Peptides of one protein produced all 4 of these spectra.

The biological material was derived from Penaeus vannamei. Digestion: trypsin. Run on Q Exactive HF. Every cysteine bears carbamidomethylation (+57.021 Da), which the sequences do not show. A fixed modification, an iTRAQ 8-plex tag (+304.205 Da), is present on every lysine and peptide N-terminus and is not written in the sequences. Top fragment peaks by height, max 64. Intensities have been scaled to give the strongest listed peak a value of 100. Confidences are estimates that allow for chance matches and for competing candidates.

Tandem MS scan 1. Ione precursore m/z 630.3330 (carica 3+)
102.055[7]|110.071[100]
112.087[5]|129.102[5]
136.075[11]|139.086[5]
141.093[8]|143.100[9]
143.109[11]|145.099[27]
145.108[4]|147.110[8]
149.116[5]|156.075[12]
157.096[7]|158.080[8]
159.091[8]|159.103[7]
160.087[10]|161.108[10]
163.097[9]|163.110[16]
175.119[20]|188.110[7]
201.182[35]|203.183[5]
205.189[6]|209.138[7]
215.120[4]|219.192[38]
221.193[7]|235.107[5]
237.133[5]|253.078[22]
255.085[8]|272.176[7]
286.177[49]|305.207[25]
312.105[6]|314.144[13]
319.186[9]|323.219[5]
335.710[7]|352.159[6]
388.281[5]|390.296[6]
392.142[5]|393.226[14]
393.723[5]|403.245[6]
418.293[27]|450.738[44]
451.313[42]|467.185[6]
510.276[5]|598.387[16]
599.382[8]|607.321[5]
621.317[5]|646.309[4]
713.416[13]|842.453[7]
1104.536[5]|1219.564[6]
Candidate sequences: {"LH[+15.9949]VDDFEDFK": 0.90}
Fragment assignments: E immonium at 102.055; H immonium at 110.071; b2++ at 286.177; b3++ at 335.710; a1 at 390.296; internal DFE at 392.142; b4++ at 393.226; b1 at 418.293; b5++ at 450.738; y1 at 451.313; y2 at 598.387; b8++ at 646.309; y3 at 713.416; y4 at 842.453; y6 at 1104.536; y7 at 1219.564

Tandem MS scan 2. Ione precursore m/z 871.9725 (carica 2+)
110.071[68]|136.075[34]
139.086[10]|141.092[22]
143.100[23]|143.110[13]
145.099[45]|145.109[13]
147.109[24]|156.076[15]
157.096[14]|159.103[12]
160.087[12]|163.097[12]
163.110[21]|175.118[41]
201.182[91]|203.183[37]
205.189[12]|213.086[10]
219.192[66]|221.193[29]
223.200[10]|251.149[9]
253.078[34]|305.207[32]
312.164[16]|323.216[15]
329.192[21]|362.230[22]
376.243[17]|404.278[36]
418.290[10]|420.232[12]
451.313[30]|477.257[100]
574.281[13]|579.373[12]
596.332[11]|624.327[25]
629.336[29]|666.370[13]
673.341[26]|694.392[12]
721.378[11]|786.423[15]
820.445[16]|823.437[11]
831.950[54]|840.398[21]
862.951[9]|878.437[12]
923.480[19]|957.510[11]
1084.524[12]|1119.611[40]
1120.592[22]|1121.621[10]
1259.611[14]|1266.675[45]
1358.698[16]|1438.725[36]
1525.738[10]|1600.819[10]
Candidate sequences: {"GDFPVHLVMNPGR": 0.99}
Fragment assignments: H immonium at 110.071; y1 at 175.118; y3-NH3 at 312.164; y3 at 329.192; b1 at 362.230; b2 at 477.257; y5 at 574.281; a3 at 596.332; b3 at 624.327; y6 at 673.341; b4 at 721.378; y7 at 786.423; b5 at 820.445; precursor-H2O++ at 862.951; y8 at 923.480; b6 at 957.510; y10 at 1119.611; y11 at 1266.675

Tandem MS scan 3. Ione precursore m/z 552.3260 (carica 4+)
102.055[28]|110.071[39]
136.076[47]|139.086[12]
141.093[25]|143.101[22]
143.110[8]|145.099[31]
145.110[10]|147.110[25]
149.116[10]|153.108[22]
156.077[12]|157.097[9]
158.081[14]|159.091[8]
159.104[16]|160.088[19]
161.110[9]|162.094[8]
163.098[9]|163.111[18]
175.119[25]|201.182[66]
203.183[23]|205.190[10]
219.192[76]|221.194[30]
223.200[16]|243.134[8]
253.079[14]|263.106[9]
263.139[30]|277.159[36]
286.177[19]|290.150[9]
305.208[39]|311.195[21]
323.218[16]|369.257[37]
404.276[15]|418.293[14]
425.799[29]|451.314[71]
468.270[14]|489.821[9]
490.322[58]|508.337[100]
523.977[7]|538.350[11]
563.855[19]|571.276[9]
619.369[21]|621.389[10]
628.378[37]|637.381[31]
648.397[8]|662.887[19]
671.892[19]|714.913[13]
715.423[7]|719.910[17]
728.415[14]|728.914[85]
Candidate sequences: {"KIEFESNLEGK": 0.99}
Fragment assignments: E immonium at 102.055; b1++ at 369.257; b2++ at 425.799; y1 at 451.314; b3++ at 490.322; y2 at 508.337; b4++ at 563.855; y3-H2O at 619.369; b5++ at 628.378; y3 at 637.381; b6-H2O++ at 662.887; b6++ at 671.892; b7-H2O++ at 719.910; b7++ at 728.914

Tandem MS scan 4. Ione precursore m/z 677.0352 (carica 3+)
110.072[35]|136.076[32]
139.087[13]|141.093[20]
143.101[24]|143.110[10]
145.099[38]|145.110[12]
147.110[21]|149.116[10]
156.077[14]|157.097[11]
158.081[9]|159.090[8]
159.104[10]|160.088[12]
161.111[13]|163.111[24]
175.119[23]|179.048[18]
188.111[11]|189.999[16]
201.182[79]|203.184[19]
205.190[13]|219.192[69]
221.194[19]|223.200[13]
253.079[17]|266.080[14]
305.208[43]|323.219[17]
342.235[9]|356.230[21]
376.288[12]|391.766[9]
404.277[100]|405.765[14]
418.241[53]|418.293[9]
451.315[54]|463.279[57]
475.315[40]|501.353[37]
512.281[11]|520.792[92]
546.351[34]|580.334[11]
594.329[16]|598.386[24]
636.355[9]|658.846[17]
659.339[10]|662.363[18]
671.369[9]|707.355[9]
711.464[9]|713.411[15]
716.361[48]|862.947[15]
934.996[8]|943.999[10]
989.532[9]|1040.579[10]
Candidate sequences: {"RLHVDDFEDFK": 0.99}
Fragment assignments: H immonium at 110.072; b3++ at 356.230; b4++ at 405.765; y1 at 451.315; b5++ at 463.279; b6-NH3++ at 512.281; b6++ at 520.792; b7++ at 594.329; y2 at 598.386; b8++ at 658.846; b9-H2O++ at 707.355; y3 at 713.411; b9++ at 716.361; y5 at 989.532; b6 at 1040.579

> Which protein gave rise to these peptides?
Laminin subunit alpha (C7M84_002668, A0A423TQC0).